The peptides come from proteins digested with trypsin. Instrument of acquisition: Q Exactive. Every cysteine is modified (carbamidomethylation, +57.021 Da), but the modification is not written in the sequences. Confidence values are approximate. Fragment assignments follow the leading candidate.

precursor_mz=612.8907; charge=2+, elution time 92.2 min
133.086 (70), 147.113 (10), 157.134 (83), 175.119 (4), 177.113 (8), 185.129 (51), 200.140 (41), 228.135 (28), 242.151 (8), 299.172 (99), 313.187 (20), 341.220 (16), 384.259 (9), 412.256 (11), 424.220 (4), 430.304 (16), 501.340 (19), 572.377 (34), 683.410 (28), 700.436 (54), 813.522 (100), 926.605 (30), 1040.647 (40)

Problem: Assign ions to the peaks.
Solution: 147.113 = y1+ +K, 430.304 = y4+ +GLI, 501.340 = y5+ +A, 572.377 = y6+ +A, 700.436 = y7+ +Q, 813.522 = y8+ +L, 926.605 = y9+ +L, 1040.647 = y10+ +N, 185.129 = b2+ +AL, 299.172 = b3+ +N, 412.256 = b4+ +L, 683.410 = y7-NH3+, 157.134 = a2+, 384.259 = a4+, 200.140 = internal LN-CO, 228.135 = internal LN, 242.151 = internal LQ, 313.187 = internal LQA, 341.220 = internal LNL

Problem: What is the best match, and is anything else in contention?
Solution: ALNLLQAAGLIK
Estimated probability: 99%
Lower-ranked matches: none